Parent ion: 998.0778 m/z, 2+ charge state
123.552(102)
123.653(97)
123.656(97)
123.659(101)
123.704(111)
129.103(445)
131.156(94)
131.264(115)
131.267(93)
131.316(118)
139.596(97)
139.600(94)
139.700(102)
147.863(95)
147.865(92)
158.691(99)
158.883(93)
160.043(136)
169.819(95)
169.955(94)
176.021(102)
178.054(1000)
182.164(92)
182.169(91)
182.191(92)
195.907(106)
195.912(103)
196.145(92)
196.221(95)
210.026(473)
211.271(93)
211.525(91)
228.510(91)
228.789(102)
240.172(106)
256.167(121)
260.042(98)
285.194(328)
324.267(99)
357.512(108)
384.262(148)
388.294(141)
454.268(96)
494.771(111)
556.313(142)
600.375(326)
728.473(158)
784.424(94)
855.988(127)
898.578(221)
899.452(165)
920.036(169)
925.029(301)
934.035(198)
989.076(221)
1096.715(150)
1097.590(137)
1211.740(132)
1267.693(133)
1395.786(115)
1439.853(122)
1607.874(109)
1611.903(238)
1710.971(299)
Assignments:
m/z 388.294: y3+ +IKK
m/z 600.375: y5+ +PD
m/z 728.473: y6+ +K
m/z 898.578: y8+ +GI
m/z 1096.715: y10+ +VV
m/z 1211.740: y11+ +D
m/z 1439.853: y13+ +EV
m/z 1611.903: y15+ +GD
m/z 1710.971: y16+ +V
m/z 855.988: y16++
m/z 920.036: y17++ +K
m/z 285.194: b2+ +(cam)-VK
m/z 384.262: b3+ +V
m/z 556.313: b5+ +GD
m/z 784.424: b7+ +EV
m/z 899.452: b8+ +D
m/z 1097.590: b10+ +VV
m/z 1267.693: b12+ +GI
m/z 1395.786: b13+ +K
m/z 1607.874: b15+ +PD
m/z 925.029: b17++ +IK
m/z 129.103: a1+
m/z 989.076: precursor-H2O++
m/z 256.167: internal VVG
m/z 454.268: internal IKPD
First choice: (cam)-VKVGDEVDVVGIKPDIKK
Probability correct: 80%

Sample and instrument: organism=Candidatus Kuenenia stuttgartensis. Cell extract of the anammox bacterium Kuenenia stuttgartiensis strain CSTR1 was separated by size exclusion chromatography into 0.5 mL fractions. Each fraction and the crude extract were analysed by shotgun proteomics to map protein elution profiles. Conditions of this sample: run type: fraction series; strain: CSTR1; material: cell extract; extract: size exclusion fraction F18 (0.5 mL); fraction: F18. Enzyme: trypsin. Which instrument and fragmentation? Orbitrap Fusion and HCD.